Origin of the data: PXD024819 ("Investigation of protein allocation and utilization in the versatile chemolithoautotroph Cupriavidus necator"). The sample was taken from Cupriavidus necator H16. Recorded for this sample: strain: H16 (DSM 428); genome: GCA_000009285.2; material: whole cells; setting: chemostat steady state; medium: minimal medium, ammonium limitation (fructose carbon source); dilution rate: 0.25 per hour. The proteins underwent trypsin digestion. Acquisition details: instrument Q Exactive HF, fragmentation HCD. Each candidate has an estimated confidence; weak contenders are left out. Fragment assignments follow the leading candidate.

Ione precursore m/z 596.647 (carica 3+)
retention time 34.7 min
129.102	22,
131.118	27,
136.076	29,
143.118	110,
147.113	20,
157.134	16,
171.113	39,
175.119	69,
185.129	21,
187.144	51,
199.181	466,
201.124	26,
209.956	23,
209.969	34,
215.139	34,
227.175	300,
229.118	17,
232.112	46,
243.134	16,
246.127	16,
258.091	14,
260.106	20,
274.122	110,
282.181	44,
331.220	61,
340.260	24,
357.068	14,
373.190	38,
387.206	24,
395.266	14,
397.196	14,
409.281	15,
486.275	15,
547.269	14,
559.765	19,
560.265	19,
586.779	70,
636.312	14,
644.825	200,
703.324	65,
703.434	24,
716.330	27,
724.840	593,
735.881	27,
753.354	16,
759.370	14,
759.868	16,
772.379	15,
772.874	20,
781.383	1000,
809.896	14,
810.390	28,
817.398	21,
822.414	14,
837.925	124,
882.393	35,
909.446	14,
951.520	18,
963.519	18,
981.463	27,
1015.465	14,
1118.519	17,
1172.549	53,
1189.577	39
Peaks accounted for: 175.119 -> y1+ | 331.220 -> y2+ | 1189.577 -> y10+ | 644.825 -> y11++ | 724.840 -> y12++ | 781.383 -> y13++ | 837.925 -> y14++ | 227.175 -> b2+ | 340.260 -> b3+ | 1172.549 -> y10-NH3+ | 586.779 -> y10-NH3++ | 636.312 -> y11-NH3++ | 716.330 -> y12-NH3++ | 772.379 -> y13-H2O++ | 772.874 -> y13-NH3++ | 199.181 -> a2+ | 201.124 -> int. VE-CO | 229.118 -> int. VE | 232.112 -> int. C(cam)V-CO | 246.127 -> int. IC(cam)-CO | 258.091 -> int. PC(cam) | 260.106 -> int. C(cam)V | 274.122 -> int. IC(cam) | 373.190 -> int. IC(cam)V | 387.206 -> int. IIC(cam) | 486.275 -> int. IIC(cam)V
Potential peptides:
#1 IIIC(cam)VPC(cam)GSTQVERR - confident
Modifications: carbamidomethylation on C4 and carbamidomethylation on C7
Molecular formula: C74H130N24O23S2
Organism: Cupriavidus necator
Observed mass: 1786.919 Da
Order taken from the database: P6-E13